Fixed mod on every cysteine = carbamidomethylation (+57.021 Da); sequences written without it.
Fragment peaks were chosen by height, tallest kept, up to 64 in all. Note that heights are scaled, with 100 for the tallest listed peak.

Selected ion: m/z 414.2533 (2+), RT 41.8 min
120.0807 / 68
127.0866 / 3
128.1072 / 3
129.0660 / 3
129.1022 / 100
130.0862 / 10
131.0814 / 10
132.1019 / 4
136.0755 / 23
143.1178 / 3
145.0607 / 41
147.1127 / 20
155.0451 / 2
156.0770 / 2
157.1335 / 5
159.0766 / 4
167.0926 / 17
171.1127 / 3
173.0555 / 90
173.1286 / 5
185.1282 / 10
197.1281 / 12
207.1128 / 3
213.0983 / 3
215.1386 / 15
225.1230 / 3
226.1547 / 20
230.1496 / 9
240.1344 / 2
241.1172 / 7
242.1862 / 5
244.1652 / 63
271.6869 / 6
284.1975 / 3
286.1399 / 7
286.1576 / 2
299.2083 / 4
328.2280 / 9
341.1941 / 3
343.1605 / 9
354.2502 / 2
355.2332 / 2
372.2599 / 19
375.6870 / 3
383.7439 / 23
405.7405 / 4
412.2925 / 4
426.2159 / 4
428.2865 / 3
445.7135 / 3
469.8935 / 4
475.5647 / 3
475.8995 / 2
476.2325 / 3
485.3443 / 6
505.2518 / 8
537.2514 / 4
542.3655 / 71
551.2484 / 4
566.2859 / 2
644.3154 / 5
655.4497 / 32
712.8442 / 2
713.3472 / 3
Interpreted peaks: 147.1127 [y1 +K] | 244.1652 [y2 +P] | 372.2599 [y3 +K] | 485.3443 [y4 +L] | 542.3655 [y5 +G] | 271.6869 [y5^2+] | 655.4497 [y6 +L] | 328.2280 [y6^2+] | 173.0555 [b1 +[Carbamyl]-E] | 286.1399 [b2 +L] | 343.1605 [b3 +G] | 129.1022 [y1-H2O] | 130.0862 [y1-NH3] | 226.1547 [y2-H2O] | 354.2502 [y3-H2O] | 355.2332 [y3-NH3] | 145.0607 [a1] | 405.7405 [precursor-NH3^2+] | 143.1178 [int LG-CO] | 171.1127 [int LG] | 242.1862 [int LK] | 284.1975 [int LGL] | 299.2083 [int GLK] | 412.2925 [int LGLK]
Suggested sequence: [Carbamyl]-ELGLKPK (0.90)
PTMs: carbamylation on the N-terminus; Molecular formula: C37H66N10O11; Theoretical neutral mass: 826.4913 Da; Precursor error: +1.0 ppm; Share of listed intensity explained: 64%; Backbone bonds with an ion: 6 of 6; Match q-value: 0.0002; Precursor neutral mass: 826.492 Da; Order not shown by the fragments: none

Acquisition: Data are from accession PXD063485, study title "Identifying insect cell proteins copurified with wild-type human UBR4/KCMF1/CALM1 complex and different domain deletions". In terms of species, the sample is from Trichoplusia ni. Proteins were digested with trypsin. These are HCD spectra acquired on Orbitrap Exploris 480.